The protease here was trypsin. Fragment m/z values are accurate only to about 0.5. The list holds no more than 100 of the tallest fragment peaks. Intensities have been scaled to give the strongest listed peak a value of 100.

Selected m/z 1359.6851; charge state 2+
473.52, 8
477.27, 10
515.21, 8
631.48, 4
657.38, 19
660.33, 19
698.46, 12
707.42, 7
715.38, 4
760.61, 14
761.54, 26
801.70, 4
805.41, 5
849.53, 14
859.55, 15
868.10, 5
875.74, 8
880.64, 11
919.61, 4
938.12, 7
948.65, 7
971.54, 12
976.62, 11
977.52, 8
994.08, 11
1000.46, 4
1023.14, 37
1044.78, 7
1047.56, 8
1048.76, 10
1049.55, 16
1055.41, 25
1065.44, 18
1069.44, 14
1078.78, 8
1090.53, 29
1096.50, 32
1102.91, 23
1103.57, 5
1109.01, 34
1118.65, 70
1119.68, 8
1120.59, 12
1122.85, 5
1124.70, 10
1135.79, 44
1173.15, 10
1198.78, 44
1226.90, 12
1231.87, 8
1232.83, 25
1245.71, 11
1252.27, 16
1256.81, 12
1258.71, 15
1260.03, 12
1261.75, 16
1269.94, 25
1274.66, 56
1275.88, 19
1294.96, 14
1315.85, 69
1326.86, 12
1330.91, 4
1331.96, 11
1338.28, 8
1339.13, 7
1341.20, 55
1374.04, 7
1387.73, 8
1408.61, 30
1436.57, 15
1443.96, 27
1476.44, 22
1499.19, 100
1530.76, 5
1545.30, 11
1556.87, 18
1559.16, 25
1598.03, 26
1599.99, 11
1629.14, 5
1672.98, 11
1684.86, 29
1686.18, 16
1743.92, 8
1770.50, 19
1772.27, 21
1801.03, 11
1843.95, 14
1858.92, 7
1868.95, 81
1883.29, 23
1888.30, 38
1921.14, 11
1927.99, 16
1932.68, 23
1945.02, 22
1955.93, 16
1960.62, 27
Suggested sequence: NMITGAAQMDGAIIVIAATDGPMAQTR selected as M+1
Match confidence: more likely than not
Measured neutral mass: 2717.356 Da (M+1 peak)
Fragment assignments:
y11: 1118.65
b13: 1274.66
b11: 1090.53
y17: 1684.86
y14: 1443.96
y15: 1556.87
y7: 760.61
y9: 976.62
b16: 1599.99
y9 13C: 977.52
y10: 1047.56
y11 13C: 1119.68
y12: 1231.87
b14: 1387.73
y16-H2O²⁺: 805.41
a7: 631.48
y13: 1330.91